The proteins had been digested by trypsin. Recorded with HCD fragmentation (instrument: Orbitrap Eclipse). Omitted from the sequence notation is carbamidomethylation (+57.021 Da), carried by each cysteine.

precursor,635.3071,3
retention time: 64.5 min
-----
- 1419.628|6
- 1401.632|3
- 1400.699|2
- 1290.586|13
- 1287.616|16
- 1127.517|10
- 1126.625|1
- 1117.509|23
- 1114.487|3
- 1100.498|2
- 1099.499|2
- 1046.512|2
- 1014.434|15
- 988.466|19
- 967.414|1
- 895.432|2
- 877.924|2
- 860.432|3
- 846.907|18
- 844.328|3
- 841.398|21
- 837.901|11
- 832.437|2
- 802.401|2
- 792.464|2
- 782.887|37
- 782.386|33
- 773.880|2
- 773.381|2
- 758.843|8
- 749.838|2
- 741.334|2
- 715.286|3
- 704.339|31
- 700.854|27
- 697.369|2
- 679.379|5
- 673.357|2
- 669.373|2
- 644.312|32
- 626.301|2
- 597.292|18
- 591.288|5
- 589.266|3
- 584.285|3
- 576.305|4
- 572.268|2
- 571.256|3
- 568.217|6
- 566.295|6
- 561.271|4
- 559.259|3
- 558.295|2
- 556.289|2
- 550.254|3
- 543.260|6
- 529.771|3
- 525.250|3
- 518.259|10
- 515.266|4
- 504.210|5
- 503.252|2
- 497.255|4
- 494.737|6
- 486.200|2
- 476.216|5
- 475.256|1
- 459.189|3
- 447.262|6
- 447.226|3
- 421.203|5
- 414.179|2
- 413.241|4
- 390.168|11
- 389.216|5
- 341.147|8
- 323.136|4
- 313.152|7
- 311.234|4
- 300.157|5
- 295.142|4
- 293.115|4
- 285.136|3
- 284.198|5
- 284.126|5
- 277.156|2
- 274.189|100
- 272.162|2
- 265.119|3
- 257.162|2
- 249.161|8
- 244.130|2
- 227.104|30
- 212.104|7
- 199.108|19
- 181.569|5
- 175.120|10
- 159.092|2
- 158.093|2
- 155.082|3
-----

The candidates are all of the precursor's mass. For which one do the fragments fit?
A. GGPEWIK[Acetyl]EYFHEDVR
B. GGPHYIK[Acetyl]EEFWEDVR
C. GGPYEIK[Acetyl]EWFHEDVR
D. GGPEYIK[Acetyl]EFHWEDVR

Select D (GGPEYIK[Acetyl]EFHWEDVR). Series b and y, matched ions: 9 for A, 9 for B, 16 for C and 21 for D.

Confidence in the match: secure
Identified fragments:
155.082: GP internal
158.093: y1-NH3
159.092: immonium W
175.120: y1
199.108: PE-CO internal
212.104: b3
227.104: PE internal
249.161: YI-CO internal
257.162: y2-NH3
265.119: EY-CO internal
272.162: K[Acetyl]E-CO internal
274.189: y2
277.156: YI internal
284.126: GPE internal
284.198: IK[Acetyl] internal
285.136: FH internal
293.115: EY internal
300.157: K[Acetyl]E internal
313.152: a4
323.136: b4-H2O
341.147: b4
389.216: y3
390.168: PEY internal
413.241: IK[Acetyl]E internal
414.179: EFH internal
421.203: y6++
447.226: K[Acetyl]EF internal
447.262: YIK[Acetyl] internal
476.216: a5
486.200: b5-H2O
494.737: y7++
503.252: PEYI internal
504.210: b5
518.259: y4
550.254: y8-H2O++
559.259: y8++
568.217: HWED internal
576.305: EYIK[Acetyl] internal
584.285: K[Acetyl]EFH internal
597.292: y13+++
644.312: y9++
673.357: PEYIK[Acetyl] internal
700.854: y10++
704.339: y5
749.838: b12-NH3++
773.381: y11-H2O++
773.880: y11-NH3++
782.386: y11++
782.887: y11++ iso1
802.401: PEYIK[Acetyl]E internal
837.901: y12-H2O++
841.398: y6
846.907: y12++
895.432: y13++
988.466: y7
1099.499: y8-H2O
1100.498: y8-H2O iso1
1117.509: y8
1287.616: y9
1400.699: y10